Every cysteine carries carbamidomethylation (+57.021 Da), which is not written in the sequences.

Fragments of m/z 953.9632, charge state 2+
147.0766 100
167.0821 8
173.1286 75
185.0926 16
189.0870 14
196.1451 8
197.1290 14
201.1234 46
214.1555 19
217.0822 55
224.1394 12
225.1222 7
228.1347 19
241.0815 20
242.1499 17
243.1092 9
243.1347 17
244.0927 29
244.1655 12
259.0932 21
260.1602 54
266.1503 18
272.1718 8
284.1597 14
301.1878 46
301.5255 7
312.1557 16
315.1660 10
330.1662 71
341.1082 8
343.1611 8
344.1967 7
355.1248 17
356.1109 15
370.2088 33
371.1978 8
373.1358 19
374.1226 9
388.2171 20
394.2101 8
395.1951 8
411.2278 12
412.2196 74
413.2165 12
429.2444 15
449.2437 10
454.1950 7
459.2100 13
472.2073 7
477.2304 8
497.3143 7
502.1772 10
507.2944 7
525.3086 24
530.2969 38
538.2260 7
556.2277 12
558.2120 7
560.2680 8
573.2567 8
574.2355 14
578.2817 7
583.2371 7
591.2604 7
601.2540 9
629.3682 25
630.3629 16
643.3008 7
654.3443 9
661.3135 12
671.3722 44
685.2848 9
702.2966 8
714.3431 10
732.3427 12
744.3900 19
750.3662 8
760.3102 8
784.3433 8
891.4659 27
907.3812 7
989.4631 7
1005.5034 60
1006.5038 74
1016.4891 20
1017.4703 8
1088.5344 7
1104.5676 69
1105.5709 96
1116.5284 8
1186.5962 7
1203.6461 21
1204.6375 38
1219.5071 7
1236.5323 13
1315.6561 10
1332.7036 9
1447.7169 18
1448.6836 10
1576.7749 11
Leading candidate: SEIFTTAEDNQPSVQIQ, highly likely, 90%
Modifications: none
Elemental formula: C81H127N21O32
Monoisotopic mass: 1905.8956 Da
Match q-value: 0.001
Protein's organism: Streptomyces peucetius
Precursor neutral mass: 1905.912 Da
Specificity: one end was not made by the enzyme
Order taken from the database: S1-E2, T6-A7, E8-Q11, P12-V14
Fragment assignments: 147.0766 y1 | 189.0870 a2 | 217.0822 b2 | 242.1499 y2-H2O | 243.1347 y2-NH3 | 260.1602 y2 | 266.1503 int(PSV-H2O) | 284.1597 int(PSV) | 312.1557 b3-H2O | 315.1660 int(SVQ) | 330.1662 b3 | 370.2088 y3-H2O | 388.2171 y3 | 412.2196 int(QPSV) | 477.2304 b4 | 560.2680 b5-H2O | 578.2817 b5 | 654.3443 y6-NH3 | 661.3135 b6-H2O | 671.3722 y6 | 750.3662 b7 | 1219.5071 b11-NH3 | 1236.5323 b11

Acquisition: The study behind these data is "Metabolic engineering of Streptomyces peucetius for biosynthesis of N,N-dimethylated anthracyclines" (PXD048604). Sample source (organism): Streptomyces peucetius subsp. caesius. Proteolysis was carried out with trypsin. Peptides were fragmented with HCD and the spectra were recorded on Q Exactive HF.